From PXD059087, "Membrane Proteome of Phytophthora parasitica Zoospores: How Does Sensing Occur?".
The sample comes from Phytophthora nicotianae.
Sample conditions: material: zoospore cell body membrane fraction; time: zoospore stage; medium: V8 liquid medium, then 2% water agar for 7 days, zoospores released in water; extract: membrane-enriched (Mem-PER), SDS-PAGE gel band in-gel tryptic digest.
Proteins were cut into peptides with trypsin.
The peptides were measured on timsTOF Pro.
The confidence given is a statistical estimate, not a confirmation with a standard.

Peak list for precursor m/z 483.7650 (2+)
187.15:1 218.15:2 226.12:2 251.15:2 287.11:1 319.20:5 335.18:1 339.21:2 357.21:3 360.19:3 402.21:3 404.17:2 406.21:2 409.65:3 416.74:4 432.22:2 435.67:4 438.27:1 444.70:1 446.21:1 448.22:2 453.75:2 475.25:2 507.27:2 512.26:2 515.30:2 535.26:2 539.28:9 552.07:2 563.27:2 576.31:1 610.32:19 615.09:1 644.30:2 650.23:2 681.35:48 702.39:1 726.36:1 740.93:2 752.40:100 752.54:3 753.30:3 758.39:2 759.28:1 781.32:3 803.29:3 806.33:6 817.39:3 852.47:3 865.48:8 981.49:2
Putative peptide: TLAAAGYTAK
Estimated confidence: 99%
Other contenders: none
Calculated monoisotopic mass: 965.5182 Da; Bonds covered: 7 of 9; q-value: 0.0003; Measured neutral mass: 965.515 Da; Order taken from the database: G6-Y7, A9-K10
Fragment ions: y2 = 218.15 | y3 = 319.20 | y5 = 539.28 | y6 = 610.32 | y7 = 681.35 | y8 = 752.40 | y9 = 865.48 | b4 = 357.21 | precursor-NH3^2+ = 475.25